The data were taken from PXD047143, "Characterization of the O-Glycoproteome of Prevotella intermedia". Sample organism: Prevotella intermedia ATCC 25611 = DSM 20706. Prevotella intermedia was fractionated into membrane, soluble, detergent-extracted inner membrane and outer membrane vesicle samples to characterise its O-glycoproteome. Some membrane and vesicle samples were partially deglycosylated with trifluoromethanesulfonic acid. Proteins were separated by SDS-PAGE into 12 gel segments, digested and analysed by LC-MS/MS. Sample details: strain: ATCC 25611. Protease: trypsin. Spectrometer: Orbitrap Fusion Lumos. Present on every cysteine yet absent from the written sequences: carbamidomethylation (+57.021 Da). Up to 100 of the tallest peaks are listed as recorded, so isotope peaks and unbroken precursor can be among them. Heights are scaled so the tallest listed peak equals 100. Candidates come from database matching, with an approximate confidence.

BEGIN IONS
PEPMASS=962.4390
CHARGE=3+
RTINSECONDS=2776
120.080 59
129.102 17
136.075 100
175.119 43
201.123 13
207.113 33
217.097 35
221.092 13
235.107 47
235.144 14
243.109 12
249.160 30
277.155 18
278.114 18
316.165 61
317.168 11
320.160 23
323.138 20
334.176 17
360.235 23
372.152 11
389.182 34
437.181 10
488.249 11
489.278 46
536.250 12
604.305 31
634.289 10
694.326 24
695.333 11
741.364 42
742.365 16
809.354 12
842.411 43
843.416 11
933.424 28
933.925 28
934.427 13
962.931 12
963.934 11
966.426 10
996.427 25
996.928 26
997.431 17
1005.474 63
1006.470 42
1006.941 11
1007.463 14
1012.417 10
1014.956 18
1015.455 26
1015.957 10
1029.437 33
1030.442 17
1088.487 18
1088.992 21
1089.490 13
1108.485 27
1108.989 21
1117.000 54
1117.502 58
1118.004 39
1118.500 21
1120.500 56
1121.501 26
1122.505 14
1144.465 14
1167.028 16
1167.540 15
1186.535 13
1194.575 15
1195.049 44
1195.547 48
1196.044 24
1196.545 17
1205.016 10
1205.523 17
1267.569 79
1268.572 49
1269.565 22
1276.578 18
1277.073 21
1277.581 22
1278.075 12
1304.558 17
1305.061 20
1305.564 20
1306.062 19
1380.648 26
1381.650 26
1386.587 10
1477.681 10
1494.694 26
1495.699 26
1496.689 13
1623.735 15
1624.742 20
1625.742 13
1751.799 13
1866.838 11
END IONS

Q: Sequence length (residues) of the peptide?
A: Residues: 24.

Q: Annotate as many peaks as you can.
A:
ion	m/z
y1	175.119
y3	360.235
y4	489.278
y5	604.305
y6	741.364
y7	842.411
y8	1005.474
y9	1120.500
y10	1267.569
y10^2+	634.289
y11	1380.648
y12	1494.694
y13	1623.735
y14	1751.799
y15^2+	933.424
y16^2+	1014.956
y17^2+	1088.487
y18^2+	1117.000
y20^2+	1195.049
y21^2+	1276.578
b2	235.107
b3	334.176
y12-NH3	1477.681
y18-NH3^2+	1108.485
y20-NH3^2+	1186.535
b2-H2O	217.097
b3-H2O	316.165
b5-H2O	536.250
a2	207.113
internal YG	221.092
internal NQ	243.109
internal YN	278.114
internal VYG	320.160
internal NQE	372.152
immonium F	120.080
immonium Y	136.075
b3-H2O isotope	317.168
y6 isotope	742.365
y7 isotope	843.416
y15^2+ isotope	933.925
y15^2+ 2nd isotope	934.427
y8 isotope	1006.470
y16^2+ isotope	1015.455
y16^2+ 2nd isotope	1015.957
y17^2+ isotope	1088.992
y17^2+ 2nd isotope	1089.490
y18-NH3^2+ isotope	1108.989
y18^2+ isotope	1117.502
y18^2+ 2nd isotope	1118.004
y18^2+ 3rd isotope	1118.500
y9 isotope	1121.501
y9 2nd isotope	1122.505
y20^2+ isotope	1195.547
y20^2+ 2nd isotope	1196.044
y20^2+ 3rd isotope	1196.545
y10 isotope	1268.572
y10 2nd isotope	1269.565
y21^2+ isotope	1277.073
y21^2+ 2nd isotope	1277.581
y21^2+ 3rd isotope	1278.075
y11 isotope	1381.650
y12 isotope	1495.699
y13 isotope	1624.742
y13 2nd isotope	1625.742

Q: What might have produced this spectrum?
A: FSVYGVGFYNQENLFDYTHDEGKR
Chance of being right: 0.99

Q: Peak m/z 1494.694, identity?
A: The identity of the m/z 1494.694 peak is y12: the last 12 residues (NLFDYTHDEGKR), charge 1+.

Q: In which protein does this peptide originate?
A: Nuclease (nucA, A0A140JTF2), residues 33 to 56; number of other genes with the same peptide: 11.